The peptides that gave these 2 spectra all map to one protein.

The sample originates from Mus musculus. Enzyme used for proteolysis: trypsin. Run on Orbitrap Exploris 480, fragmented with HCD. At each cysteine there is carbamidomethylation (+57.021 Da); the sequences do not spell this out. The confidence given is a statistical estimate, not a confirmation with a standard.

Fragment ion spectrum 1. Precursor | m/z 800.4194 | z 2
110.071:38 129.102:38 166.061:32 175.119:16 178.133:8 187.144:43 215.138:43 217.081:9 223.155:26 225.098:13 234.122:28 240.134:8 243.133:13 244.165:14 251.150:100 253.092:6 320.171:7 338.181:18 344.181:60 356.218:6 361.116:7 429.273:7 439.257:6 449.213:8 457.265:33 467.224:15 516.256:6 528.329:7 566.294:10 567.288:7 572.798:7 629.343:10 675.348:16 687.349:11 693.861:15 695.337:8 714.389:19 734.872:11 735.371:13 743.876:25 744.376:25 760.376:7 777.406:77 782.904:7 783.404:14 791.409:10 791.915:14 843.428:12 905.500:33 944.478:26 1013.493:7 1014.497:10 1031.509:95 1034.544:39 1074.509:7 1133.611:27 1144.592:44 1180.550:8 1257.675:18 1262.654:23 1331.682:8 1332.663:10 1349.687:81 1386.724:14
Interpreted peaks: immonium H = 110.071, y1 = 175.119, int SE = 217.081, a2 = 223.155, int HS = 225.098, b2 = 251.150, b3-18 = 320.171, b3 = 338.181, b4-18 = 449.213, b4 = 467.224, b5 = 566.294, y11(2+) = 675.348, b6 = 695.337, y12-18(2+) = 734.872, y12-18(2+) iso1 = 735.371, y12(2+) = 743.876, y12(2+) iso1 = 744.376, y6-17 = 760.376, y6 = 777.406, prec-18(2+) = 791.409, prec-18(2+) iso1 = 791.915, y7 = 905.500, y8 = 1034.544, y9 = 1133.611, y10 = 1262.654, y11-18 = 1331.682, y11-17 = 1332.663, y11 = 1349.687
First choice: LHSEVEKPLMNFR 0.99

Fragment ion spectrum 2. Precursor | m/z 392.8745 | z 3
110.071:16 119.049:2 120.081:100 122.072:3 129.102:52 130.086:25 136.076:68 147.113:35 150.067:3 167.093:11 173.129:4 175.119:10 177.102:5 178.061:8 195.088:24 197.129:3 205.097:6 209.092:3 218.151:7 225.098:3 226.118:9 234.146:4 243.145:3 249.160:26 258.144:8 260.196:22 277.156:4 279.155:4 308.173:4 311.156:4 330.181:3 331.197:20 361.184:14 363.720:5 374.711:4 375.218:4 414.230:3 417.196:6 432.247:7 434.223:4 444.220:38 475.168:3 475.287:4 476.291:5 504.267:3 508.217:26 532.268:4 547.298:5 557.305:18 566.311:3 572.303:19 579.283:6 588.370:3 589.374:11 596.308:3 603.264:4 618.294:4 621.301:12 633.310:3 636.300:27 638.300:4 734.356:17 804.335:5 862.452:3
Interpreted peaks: y1-18 = 129.102, y1-17 = 130.086, y1 = 147.113, a2 = 173.129, y2 = 260.196, y3 = 375.218, y4 = 504.267, y9(2+) = 532.268, y5 = 633.310, y6 = 734.356, y7 = 862.452
First choice: LSNKTEEDIK 0.99

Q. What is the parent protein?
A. Growth arrest-specific protein 7 (Gas7, Q60780).

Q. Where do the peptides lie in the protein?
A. LHSEVEKPLMNFR (241-253), LSNKTEEDIK (306-315).

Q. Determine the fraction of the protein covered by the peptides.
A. 5% coverage, from 23 of 421 residues.